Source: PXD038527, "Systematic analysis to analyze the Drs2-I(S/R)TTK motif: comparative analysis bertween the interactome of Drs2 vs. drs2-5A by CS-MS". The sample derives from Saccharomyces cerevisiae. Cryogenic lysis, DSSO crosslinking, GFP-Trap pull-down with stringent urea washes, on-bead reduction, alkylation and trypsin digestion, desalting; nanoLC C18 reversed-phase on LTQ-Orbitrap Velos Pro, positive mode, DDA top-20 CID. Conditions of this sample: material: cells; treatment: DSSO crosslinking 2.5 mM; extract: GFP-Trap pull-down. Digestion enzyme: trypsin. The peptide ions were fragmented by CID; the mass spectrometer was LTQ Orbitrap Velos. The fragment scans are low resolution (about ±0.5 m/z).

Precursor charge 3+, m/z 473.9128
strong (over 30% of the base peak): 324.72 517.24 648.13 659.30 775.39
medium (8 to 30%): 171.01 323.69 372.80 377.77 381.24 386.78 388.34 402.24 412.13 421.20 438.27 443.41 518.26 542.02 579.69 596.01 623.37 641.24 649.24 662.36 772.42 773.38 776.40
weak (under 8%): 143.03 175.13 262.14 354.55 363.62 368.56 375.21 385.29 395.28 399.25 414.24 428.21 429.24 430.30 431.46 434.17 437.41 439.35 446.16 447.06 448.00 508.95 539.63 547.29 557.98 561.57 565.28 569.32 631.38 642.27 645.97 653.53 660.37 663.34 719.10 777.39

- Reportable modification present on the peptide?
  Nope.

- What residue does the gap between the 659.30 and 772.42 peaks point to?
  The peaks are 113.12 apart, matching leucine or isoleucine (L/I) with residue mass 113.08.

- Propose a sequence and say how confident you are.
  NDKLSTIMDNIR
Estimated probability: 0.99

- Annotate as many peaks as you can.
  {"y(5)": 648.13, "y(4)": 517.24, "y(5)(2+)": 324.72, "b(6)": 659.30, "b(7)": 772.42, "y(5) M+1": 649.24, "b(7)-H2O(2+)": 377.77, "b(7)(2+)": 386.78, "y(4) M+1": 518.26, "b(8)-H2O(2+)": 443.41, "y(10)(2+)": 596.01, "y(6)(2+)": 381.24, "y(3)": 402.24, "b(7) M+1": 773.38, "b(11)(2+)": 623.37, "b(6) M+1": 660.37, "y(1)": 175.13}

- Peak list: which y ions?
  y1, y3, y4, y5, y6 and y10.

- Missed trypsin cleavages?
  1 found, after K3.

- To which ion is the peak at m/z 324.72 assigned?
  The signal at m/z 324.72 is annotated y(5)(2+): the last 5 residues (MDNIR), charge 2+.